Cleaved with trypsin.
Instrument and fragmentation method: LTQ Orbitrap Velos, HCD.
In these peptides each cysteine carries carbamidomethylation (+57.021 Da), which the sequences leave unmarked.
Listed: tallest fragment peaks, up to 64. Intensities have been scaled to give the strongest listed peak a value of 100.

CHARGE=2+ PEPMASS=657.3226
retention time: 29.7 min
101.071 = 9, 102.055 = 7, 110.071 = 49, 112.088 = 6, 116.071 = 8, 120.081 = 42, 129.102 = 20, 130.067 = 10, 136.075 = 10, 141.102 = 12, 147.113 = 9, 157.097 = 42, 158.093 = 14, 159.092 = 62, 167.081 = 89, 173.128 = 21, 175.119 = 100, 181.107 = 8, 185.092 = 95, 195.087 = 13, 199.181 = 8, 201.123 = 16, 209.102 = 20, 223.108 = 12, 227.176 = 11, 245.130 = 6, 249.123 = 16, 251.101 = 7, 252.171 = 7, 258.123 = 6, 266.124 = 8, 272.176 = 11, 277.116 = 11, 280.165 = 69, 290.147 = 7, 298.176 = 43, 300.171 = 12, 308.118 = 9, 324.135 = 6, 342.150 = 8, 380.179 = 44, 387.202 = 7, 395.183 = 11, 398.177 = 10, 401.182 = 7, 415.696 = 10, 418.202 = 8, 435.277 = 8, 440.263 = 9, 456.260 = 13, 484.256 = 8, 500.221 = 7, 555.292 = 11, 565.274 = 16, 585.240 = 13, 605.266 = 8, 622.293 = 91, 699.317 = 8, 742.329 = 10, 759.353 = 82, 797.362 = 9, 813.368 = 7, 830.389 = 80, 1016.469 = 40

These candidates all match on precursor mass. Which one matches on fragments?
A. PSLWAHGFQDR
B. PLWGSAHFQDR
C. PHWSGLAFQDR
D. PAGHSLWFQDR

The answer is A. Per candidate, the matched b and y ions number 14 for A, 4 for B, 4 for C and 4 for D.

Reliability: 99%
Peak annotations: 101.071: immonium Q; 110.071: immonium H; 112.088: immonium R-NH3; 120.081: immonium F; 157.097: a2+; 158.093: y1-NH3+; 159.092: immonium W; 167.081: b2-H2O+; 173.128: internal-SL-CO; 175.119: y1+; 181.107: internal-AH-CO; 185.092: b2+; 195.087: internal-HG; 201.123: internal-SL; 209.102: internal-AH; 258.123: internal-WA; 266.124: internal-AHG; 272.176: internal-LW-CO; 280.165: b3-H2O+; 290.147: y2+; 298.176: b3+; 300.171: internal-LW; 380.179: y6++; 387.202: internal-SLW; 395.183: internal-WAH; 401.182: y3-NH3+; 415.696: y7++; 418.202: y3+; 456.260: a4+; 484.256: b4+; 500.221: y8-NH3++; 555.292: b5+; 565.274: y4+; 605.266: y5-NH3+; 622.293: y5+; 742.329: y6-NH3+; 759.353: y6+; 813.368: y7-NH3+; 830.389: y7+; 1016.469: y8+